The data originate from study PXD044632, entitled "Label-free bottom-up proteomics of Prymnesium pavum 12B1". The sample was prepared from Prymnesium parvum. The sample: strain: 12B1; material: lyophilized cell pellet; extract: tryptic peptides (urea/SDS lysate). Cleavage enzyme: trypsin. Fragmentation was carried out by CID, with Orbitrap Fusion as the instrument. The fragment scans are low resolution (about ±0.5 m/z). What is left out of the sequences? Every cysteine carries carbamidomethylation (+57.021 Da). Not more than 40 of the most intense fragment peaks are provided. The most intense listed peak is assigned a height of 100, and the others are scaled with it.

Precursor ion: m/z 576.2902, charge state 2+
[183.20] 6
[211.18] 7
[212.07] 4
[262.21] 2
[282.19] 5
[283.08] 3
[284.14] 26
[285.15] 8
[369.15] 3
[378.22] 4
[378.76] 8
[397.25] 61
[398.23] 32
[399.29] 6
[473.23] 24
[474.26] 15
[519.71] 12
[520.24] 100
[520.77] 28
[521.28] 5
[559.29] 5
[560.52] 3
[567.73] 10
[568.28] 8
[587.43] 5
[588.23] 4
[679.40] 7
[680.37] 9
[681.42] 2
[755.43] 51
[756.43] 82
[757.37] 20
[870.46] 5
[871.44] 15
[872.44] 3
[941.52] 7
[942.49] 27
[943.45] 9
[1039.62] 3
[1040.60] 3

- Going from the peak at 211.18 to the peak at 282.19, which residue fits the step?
  The two peaks differ by 71.01; this matches alanine (A), residue mass 71.04.

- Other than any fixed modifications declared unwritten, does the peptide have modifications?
  No, there is none to report.

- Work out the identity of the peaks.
  262.21 = y2 | 473.23 = y4 | 587.43 = y5 | 755.43 = y7 | 378.22 = y7^2 | 870.46 = y8 | 941.52 = y9 | 520.24 = y10^2 | 211.18 = b2 | 282.19 = b3 | 397.25 = b4 | 679.40 = b7 | 183.20 = a2

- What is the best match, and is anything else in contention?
  * IPADPANPNSR [very high]